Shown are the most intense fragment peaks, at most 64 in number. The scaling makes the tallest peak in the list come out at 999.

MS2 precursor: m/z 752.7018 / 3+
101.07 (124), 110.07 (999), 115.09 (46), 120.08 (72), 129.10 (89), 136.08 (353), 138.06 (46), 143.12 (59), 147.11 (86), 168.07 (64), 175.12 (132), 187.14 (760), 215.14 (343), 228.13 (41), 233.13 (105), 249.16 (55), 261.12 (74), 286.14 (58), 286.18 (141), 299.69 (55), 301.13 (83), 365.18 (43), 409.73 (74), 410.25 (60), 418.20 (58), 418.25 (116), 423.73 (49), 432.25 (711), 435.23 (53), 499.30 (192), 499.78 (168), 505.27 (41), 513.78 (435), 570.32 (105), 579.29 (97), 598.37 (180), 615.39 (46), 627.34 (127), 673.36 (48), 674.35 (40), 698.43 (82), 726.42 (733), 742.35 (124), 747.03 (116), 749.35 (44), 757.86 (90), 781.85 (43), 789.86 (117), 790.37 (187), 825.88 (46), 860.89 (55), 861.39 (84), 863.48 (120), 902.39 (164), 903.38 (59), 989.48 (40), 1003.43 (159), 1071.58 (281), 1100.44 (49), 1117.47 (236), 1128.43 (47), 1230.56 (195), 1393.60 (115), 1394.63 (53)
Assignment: RAATVVQHYLNTC(cam)YGSPYR, probability 0.99
Elemental formula: C99H150N30O29S
Calculated monoisotopic mass: 2255.0906 Da
Matched intensity: 63%
Bond coverage: 12 of 18
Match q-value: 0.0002
Source protein: Latexin (LXN, B5X2I6)
Species: Salmo salar
Annotated peaks:
immonium Q	101.07
immonium H	110.07
immonium Y	136.08
y1	175.12
VQ internal	228.13
PY-CO internal	233.13
PY internal	261.12
b6++	299.69
HY internal	301.13
y3-NH3	418.20
b8-NH3++	423.73
b8++	432.25
y3	435.23
b5	499.30
b9-NH3++	505.27
b9++	513.78
b10++	570.32
y5	579.29
b6	598.37
b11++	627.34
a7	698.43
b7	726.42
y6	742.35
p-NH3+++	747.03
b8	863.48
y7	902.39
y8	1003.43
y9-NH3	1100.44
y9	1117.47
y10	1230.56
y11	1393.60

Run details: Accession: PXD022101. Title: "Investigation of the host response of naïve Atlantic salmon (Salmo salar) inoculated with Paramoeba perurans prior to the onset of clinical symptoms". The sample originates from Salmo salar. Experimental condition: material: blood serum. Digestion of the proteins employed trypsin. Precursors were fragmented using HCD; instrument: Q Exactive.